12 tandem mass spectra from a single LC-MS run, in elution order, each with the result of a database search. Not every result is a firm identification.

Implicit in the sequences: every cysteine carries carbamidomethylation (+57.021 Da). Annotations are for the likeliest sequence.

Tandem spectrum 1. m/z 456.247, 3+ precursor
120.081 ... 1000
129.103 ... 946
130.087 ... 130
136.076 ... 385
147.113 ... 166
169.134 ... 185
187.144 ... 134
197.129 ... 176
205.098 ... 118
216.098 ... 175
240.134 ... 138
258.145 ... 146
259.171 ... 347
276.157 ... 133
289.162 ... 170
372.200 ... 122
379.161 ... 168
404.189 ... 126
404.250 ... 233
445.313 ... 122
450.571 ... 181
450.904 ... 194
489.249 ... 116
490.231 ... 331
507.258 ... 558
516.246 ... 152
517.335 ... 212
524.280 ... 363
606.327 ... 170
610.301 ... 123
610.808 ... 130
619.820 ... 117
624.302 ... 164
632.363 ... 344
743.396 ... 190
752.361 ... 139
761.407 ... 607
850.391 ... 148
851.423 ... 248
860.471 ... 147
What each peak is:
y1-18: 129.103
y1-17: 130.087
imm(Y): 136.076
y1: 147.113
internal TN: 216.098
y2-18: 258.145
y4^2: 259.171
y2: 276.157
y6-18^2: 372.200
internal TNY: 379.161
y3: 404.250
precursor-17^3: 450.571
precursor-17^3 isotope: 450.904
b4-18: 489.249
b4-17: 490.231
b4: 507.258
y4: 517.335
b5: 606.327
b10^2: 610.808
y10^2: 619.820
y5: 632.363
y6-18: 743.396
y6: 761.407
b7: 850.391
y7: 860.471
Peptide call: KTNYVEN[+0.9840]LKEK
ID confidence: 99%
Formula: C60H99N15O21
Bonds covered: 8 of 10
Measured neutral mass: 1365.719 Da

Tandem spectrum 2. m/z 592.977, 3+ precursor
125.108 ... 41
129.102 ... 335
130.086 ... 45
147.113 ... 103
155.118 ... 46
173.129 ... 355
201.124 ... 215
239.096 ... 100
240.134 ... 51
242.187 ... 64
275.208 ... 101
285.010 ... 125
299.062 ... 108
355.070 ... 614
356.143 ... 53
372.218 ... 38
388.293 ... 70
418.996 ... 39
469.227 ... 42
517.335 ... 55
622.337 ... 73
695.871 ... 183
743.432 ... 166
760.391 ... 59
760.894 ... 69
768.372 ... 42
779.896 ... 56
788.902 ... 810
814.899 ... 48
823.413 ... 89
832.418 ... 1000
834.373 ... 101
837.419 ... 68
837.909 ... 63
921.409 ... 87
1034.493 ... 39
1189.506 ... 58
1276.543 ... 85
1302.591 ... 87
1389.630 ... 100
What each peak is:
y1-18: 129.102
y1-17: 130.086
y1: 147.113
a2: 173.129
b2: 201.124
b3-18: 240.134
internal LK: 242.187
y2: 275.208
internal EPE: 356.143
y6^2: 372.218
y3: 388.293
internal PEEL: 469.227
y4: 517.335
y10^2: 622.337
y11^2: 695.871
y6: 743.432
y12^2: 760.391
y12^2 isotope: 760.894
y13-18^2: 779.896
y13^2: 788.902
y14-18^2: 823.413
y14^2: 832.418
b9: 1034.493
b12: 1389.630
Peptide call: LSGEFSRQEPEELKK
ID confidence: 99%
Formula: C77H125N21O27
Bonds covered: 10 of 14
Measured neutral mass: 1775.909 Da

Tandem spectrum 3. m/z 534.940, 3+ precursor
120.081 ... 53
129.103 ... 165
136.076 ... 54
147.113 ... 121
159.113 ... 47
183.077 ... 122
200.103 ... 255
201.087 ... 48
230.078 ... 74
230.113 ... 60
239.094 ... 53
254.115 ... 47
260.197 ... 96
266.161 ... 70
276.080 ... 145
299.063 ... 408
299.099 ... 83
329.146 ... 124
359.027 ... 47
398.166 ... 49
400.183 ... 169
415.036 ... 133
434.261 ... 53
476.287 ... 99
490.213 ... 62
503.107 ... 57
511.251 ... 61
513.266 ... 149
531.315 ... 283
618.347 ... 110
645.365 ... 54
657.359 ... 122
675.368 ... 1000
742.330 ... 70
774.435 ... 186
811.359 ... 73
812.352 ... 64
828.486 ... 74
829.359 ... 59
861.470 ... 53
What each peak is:
y1-18: 129.103
y1: 147.113
b2-17: 183.077
b2: 200.103
internal EA: 201.087
internal N[+0.9840]N: 230.078
y2: 260.197
y5^2: 266.161
b3: 329.146
b4: 400.183
y4: 434.261
b5: 513.266
y5: 531.315
y6: 618.347
y7-18: 657.359
y7: 675.368
b7: 742.330
y8: 774.435
b8-18: 811.359
y9: 861.470
Peptide call: AQEAIN[+0.9840]NSVGSPSSIK
ID confidence: 55%
Not ruled out: AQEAINN[+0.9840]SVGSPSSIK - 40%
The doubt is over which residue is modified.
Measured neutral mass: 1601.798 Da

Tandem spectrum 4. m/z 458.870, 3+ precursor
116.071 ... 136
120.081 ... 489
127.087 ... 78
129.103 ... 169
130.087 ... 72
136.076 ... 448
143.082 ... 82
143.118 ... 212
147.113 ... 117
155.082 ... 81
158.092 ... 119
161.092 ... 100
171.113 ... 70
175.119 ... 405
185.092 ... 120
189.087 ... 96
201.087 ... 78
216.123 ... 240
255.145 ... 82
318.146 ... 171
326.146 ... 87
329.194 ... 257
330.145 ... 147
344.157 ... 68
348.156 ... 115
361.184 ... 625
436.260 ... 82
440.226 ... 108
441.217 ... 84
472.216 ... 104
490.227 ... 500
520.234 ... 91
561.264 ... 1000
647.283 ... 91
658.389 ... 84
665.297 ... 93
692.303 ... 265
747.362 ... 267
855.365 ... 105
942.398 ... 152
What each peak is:
imm(F): 120.081
imm(Y): 136.076
y1-17: 158.092
a2: 161.092
y1: 175.119
internal PS: 185.092
b2: 189.087
internal AE: 201.087
b3-18: 318.146
internal PSY-18: 330.145
y3-17: 344.157
internal PSY: 348.156
y3: 361.184
y4-18: 472.216
y4: 490.227
y5: 561.264
b6-18: 665.297
y6: 692.303
y7: 855.365
y8: 942.398
Peptide call: STFPSYMAEGER
ID confidence: 90%
Formula: C59H87N15O21S
Bonds covered: 8 of 11
Measured neutral mass: 1373.588 Da

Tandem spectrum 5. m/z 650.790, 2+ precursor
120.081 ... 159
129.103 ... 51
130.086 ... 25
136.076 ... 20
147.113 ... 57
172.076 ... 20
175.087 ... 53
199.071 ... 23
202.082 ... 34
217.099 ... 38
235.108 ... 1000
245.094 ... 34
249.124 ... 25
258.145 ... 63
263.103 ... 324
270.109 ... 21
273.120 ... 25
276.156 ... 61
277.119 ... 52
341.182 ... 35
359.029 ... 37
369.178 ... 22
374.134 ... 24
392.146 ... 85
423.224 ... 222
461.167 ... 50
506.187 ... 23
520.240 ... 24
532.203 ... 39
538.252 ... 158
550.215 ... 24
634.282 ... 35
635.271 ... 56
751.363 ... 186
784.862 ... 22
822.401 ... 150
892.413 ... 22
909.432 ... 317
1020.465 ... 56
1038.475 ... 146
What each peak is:
imm(F): 120.081
y1-18: 129.103
y1-17: 130.086
y1: 147.113
a2: 235.108
b2-18: 245.094
internal FE-28: 249.124
y2-18: 258.145
b2: 263.103
y2: 276.156
internal FE: 277.119
b3-18: 374.134
b3: 392.146
y3: 423.224
b4-18: 461.167
internal NN[+0.9840]FE: 506.187
y4-18: 520.240
b5-18: 532.203
y4: 538.252
b5: 550.215
y5-18: 634.282
y5-17: 635.271
y6: 751.363
y7: 822.401
y8-17: 892.413
y8: 909.432
y9-18: 1020.465
y9: 1038.475
Peptide call: DFESAVNN[+0.9840]FEK
ID confidence: 95%
Not ruled out: DFESAVN[+0.9840]NFEK - 5%
The doubt is over which residue is modified.
Formula: C57H81N13O22
Bonds covered: 8 of 10
Measured neutral mass: 1299.565 Da

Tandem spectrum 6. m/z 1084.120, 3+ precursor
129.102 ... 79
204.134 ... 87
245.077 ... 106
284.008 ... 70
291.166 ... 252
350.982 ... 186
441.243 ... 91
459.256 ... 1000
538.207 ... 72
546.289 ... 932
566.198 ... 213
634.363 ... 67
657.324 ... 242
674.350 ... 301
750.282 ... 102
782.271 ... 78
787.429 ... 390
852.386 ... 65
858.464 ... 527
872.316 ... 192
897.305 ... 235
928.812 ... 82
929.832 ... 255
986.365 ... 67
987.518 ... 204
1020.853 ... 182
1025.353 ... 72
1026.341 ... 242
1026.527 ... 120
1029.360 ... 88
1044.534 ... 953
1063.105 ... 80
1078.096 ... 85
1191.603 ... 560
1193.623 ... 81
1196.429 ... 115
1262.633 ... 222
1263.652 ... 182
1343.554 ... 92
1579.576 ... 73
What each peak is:
y1-18: 129.102
y2: 204.134
internal ED: 245.077
y3: 291.166
y5-18: 441.243
y5: 459.256
y6: 546.289
y7-17: 657.324
y7: 674.350
y8: 787.429
y9: 858.464
b16-17^2: 986.365
y10: 987.518
y11-18: 1026.527
y11: 1044.534
y12: 1191.603
y13: 1262.633
Peptide call: QWDHSEDEKETDEDDEAFGEALQSPASGK
ID confidence: 90%
Formula: C135H196N36O58
Bonds covered: 11 of 28
Measured neutral mass: 3249.338 Da

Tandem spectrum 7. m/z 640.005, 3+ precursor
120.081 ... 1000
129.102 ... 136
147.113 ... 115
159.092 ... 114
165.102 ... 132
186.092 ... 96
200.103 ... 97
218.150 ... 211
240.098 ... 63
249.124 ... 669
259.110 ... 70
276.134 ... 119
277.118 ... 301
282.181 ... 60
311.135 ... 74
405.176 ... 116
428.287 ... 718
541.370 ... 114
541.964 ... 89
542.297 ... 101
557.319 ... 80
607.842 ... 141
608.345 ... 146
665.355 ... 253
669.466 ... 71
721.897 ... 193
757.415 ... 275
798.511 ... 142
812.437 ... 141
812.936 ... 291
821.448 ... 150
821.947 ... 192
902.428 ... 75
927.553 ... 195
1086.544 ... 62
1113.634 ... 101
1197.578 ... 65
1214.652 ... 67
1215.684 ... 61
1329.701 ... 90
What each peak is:
imm(F): 120.081
y1-18: 129.102
y1: 147.113
imm(W): 159.092
internal QA: 200.103
y2: 218.150
a2: 249.124
b2-18: 259.110
b2: 277.118
internal PLA: 282.181
b3: 405.176
y4: 428.287
y5: 541.370
y9^2: 557.319
y10^2: 607.842
y10^2 isotope: 608.345
y11^2: 665.355
y6: 669.466
y12^2: 721.897
y13^2: 757.415
y7: 798.511
y14-18^2: 812.437
y14-17^2: 812.936
y14^2: 821.448
y14^2 isotope: 821.947
y8: 927.553
y9: 1113.634
y11: 1329.701
Peptide call: FQ[+0.9840]QAIDTWEEKIPLAK
ID confidence: 65%
Not ruled out: FQQ[+0.9840]AIDTWEEKIPLAK - 30%
The doubt is over which residue is modified.
Measured neutral mass: 1916.993 Da

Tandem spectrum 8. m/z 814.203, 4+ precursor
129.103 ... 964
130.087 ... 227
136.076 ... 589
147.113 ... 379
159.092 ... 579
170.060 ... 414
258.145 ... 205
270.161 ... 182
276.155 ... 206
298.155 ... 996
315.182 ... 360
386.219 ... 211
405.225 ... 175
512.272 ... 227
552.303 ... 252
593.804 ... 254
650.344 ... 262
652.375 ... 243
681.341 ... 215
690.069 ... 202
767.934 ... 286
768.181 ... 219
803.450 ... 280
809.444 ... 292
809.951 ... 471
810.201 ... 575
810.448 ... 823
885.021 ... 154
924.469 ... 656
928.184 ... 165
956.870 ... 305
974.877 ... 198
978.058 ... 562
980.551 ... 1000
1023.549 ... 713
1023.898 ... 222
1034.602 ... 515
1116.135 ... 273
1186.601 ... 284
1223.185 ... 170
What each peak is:
y1-18: 129.103
y1-17: 130.087
imm(Y): 136.076
y1: 147.113
imm(W): 159.092
y2-18: 258.145
y2: 276.155
b2-17: 298.155
b2: 315.182
b3: 386.219
y6^2: 405.225
y8^2: 512.272
y4: 552.303
y9^2: 593.804
y10^2: 650.344
b17^3: 652.375
y5: 681.341
b18^3: 690.069
y6: 809.444
precursor-17^4: 809.951
precursor-17^4 isotope: 810.201
precursor-17^4 2nd isotope: 810.448
b15^2: 885.021
y7: 924.469
y24^3: 956.870
b17^2: 978.058
y25^3: 980.551
b18^2: 1034.602
b19^2: 1116.135
y9: 1186.601
b21^2: 1223.185
Peptide call: WKASLKSEKTVRQLLGELYVDKEYLEK
ID confidence: 90%
Formula: C149H241N37O44
Bonds covered: 12 of 26
Measured neutral mass: 3252.783 Da

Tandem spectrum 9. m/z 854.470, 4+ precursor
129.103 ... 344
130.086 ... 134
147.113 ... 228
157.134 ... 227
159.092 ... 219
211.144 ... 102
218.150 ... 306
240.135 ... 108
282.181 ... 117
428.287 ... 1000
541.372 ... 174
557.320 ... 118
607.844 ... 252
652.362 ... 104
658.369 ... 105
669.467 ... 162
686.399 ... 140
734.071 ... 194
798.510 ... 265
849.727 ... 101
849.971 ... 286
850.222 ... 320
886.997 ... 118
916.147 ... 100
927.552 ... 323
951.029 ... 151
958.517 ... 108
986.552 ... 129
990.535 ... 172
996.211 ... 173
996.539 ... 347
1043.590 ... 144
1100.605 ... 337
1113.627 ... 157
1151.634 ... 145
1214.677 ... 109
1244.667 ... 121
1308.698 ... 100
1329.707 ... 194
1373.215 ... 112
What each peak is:
y1-18: 129.103
y1-17: 130.086
y1: 147.113
a2: 157.134
imm(W): 159.092
internal IP: 211.144
y2: 218.150
internal PLA: 282.181
y4: 428.287
y5: 541.372
y9^2: 557.320
y10^2: 607.844
y6: 669.467
b20^3: 734.071
y7: 798.510
precursor-18^4: 849.727
precursor-17^4: 849.971
precursor-17^4 isotope: 850.222
b16^2: 886.997
y8: 927.552
b17^2: 951.029
b25^3: 958.517
b9: 986.552
b26^3: 996.211
b26^3 isotope: 996.539
b20^2: 1100.605
y9: 1113.627
y10: 1214.677
b23^2: 1308.698
y11: 1329.707
b24^2: 1373.215
Peptide call: ALDNIGRVFARVGKFQQAIDTWEEKIPLAK isolated at M+1
ID confidence: 80%
Not ruled out: ALDNIGRVFARVGKFQQ[+0.9840]AIDTWEEKIPLAK - 10%
Measured neutral mass: 3413.851 Da (M+1 peak)

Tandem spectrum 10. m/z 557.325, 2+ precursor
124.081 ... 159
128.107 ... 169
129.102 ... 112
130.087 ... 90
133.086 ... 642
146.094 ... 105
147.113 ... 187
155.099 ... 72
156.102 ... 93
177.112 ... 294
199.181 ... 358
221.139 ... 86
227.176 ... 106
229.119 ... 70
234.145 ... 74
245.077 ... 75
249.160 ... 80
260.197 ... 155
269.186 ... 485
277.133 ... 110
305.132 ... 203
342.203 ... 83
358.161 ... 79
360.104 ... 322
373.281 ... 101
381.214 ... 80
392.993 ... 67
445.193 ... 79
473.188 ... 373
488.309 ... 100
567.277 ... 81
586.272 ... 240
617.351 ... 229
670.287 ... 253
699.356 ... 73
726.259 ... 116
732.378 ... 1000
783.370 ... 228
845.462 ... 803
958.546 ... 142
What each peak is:
a1: 128.107
y1-18: 129.102
y1-17: 130.087
y1: 147.113
b1: 156.102
internal LL-28: 199.181
internal LL: 227.176
internal LD: 229.119
internal DE: 245.077
y2: 260.197
b2: 269.186
internal LLD: 342.203
internal LDE: 358.161
internal DED: 360.104
y3: 373.281
internal LDED: 473.188
y4: 488.309
y5: 617.351
y6: 732.378
y7: 845.462
y8: 958.546
Peptide call: [+42.0106]-LLLDEDLIK
ID confidence: 99%
Formula: C51H88N10O17
Bonds covered: 8 of 8
Measured neutral mass: 1112.635 Da

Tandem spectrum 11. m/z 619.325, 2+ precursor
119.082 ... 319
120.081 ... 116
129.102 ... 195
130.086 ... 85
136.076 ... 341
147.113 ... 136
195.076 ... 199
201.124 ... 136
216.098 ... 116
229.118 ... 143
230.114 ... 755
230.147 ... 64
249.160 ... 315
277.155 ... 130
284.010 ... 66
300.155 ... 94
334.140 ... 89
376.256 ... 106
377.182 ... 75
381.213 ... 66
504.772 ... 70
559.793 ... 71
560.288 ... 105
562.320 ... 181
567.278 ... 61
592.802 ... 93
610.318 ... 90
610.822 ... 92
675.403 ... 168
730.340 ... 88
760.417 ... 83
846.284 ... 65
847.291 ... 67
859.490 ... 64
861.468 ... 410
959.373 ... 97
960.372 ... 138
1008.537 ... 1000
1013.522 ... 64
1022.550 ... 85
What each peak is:
imm(F): 120.081
y1-18: 129.102
y1-17: 130.086
y1: 147.113
b2: 230.114
internal GEI: 300.155
internal FGE: 334.140
y3: 376.256
b3: 377.182
y9^2: 504.772
y10-18^2: 559.793
y10-17^2: 560.288
y5: 562.320
precursor-18^2: 610.318
precursor-18^2 isotope: 610.822
y6: 675.403
y8: 861.468
y9: 1008.537
Peptide call: TQFGEIGETKK
ID confidence: 99%
Formula: C54H88N14O19
Bonds covered: 6 of 10
Measured neutral mass: 1236.635 Da

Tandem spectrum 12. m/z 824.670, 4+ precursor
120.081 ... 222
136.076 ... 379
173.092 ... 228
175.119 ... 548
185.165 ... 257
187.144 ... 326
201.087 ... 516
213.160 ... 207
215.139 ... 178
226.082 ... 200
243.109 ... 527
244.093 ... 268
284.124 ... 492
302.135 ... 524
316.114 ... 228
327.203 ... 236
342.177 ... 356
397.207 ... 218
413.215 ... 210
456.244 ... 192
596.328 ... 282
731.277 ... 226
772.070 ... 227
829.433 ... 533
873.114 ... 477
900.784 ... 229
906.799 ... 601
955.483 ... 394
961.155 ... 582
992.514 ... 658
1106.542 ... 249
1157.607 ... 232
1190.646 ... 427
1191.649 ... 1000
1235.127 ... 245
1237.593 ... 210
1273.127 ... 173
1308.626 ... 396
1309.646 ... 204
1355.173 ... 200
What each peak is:
imm(F): 120.081
imm(Y): 136.076
a2: 173.092
y1: 175.119
internal LV-28: 185.165
internal TL-28: 187.144
b2: 201.087
internal LV: 213.160
internal TL: 215.139
b3-18: 284.124
b3: 302.135
b4-18: 397.207
y18^3: 772.070
y20^3: 829.433
y21^3: 873.114
y22^3: 906.799
y23^3: 961.155
y18^2: 1157.607
y20-17^2: 1235.127
Peptide call: AETLYTMGDFEFALVFYHRGYKLRPDR
ID confidence: 90%
Formula: C153H223N39O41S
Bonds covered: 8 of 26
Measured neutral mass: 3294.651 Da

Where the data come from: Taxon: Homo sapiens. The proteins had been digested by trypsin. Which fragmentation method? HCD.